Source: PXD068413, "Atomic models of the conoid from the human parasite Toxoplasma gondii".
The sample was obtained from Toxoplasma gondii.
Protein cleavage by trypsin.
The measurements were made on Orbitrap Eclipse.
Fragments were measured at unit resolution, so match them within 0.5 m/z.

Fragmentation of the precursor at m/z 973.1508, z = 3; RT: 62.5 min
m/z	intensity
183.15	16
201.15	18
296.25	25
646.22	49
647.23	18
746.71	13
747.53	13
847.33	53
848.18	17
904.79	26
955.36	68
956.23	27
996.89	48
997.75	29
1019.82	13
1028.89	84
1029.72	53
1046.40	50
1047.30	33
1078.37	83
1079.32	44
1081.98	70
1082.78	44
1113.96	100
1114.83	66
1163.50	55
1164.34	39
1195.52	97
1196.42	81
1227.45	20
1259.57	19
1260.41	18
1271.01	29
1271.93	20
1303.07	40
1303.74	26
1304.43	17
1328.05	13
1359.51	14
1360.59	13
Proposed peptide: VTLSQYAVM[Oxidation]TDTVSDQSGTRPVQVYR (high)
PTMs: oxidation on M9; Precursor mass error: +0.6 ppm; Intensity explained: 46%; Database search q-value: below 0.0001; Observed mass: 2916.431 Da; Stretches of unproven order: V1-T2, T12-V13, S14-R26
Assignments:
183.15	16	b2-18
201.15	18	b2
296.25	25	b3-18
646.22	49	y11^2 or y5-18
647.23	18	?
746.71	13	y13^2
747.53	13	?
847.33	53	y15^2
848.18	17	?
904.79	26	y16^2
955.36	68	y17^2
956.23	27	?
996.89	48	?
997.75	29	?
1019.82	13	y18-18^2 or y18-17^2
1028.89	84	y18^2
1029.72	53	?
1046.40	50	?
1047.30	33	?
1078.37	83	y19^2
1079.32	44	?
1081.98	70	?
1082.78	44	?
1113.96	100	y20^2
1114.83	66	?
1163.50	55	?
1164.34	39	?
1195.52	97	y21^2
1196.42	81	?
1227.45	20	?
1259.57	19	y22^2
1260.41	18	?
1271.01	29	?
1271.93	20	?
1303.07	40	y23^2
1303.74	26	?
1304.43	17	?
1328.05	13	?
1359.51	14	y24^2
1360.59	13	?